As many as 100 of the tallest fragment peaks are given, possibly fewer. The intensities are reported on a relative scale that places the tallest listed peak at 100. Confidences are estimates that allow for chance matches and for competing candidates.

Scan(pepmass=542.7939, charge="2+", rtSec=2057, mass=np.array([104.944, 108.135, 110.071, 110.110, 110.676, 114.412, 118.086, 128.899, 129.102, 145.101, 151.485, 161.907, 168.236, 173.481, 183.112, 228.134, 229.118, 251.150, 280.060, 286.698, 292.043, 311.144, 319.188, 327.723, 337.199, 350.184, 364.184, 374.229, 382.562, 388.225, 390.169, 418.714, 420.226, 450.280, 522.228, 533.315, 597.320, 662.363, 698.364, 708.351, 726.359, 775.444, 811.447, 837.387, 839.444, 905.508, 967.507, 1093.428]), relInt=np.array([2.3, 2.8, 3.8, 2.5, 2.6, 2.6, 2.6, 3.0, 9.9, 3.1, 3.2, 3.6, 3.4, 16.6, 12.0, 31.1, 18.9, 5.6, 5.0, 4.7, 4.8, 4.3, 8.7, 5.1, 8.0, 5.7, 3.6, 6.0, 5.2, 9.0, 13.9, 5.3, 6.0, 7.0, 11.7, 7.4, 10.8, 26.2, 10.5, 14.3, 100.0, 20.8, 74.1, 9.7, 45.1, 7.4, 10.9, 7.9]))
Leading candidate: KAHLM[+15.9949]EIQV
How sure: 0.99
Calculated monoisotopic mass: 1083.5747 Da | Intensity explained: 74% | Backbone bonds with an ion: 6 of 8 | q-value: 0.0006 | Precursor neutral mass: 1083.573 Da | Order taken from the database: K1-H3
Fragment ions:
imm(H): 110.071
y1: 118.086
b2-NH3: 183.112
y2-H2O: 228.134
y2-NH3: 229.118
internal-HL: 251.150
b3-H2O: 319.188
b3: 337.199
internal-LM[+15.9949]E: 390.169
b7++: 420.226
b4: 450.280
b5-CH4SO: 533.315
b5: 597.320
b6-CH4SO: 662.363
a6: 698.364
b6-H2O: 708.351
b6: 726.359
b7-CH4SO: 775.444
a7: 811.447
b7: 839.444
b8: 967.507

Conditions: Sample origin: Homo sapiens. Data were acquired on peptides that had not been treated with a protease. The instrument in this experiment was Orbitrap Fusion.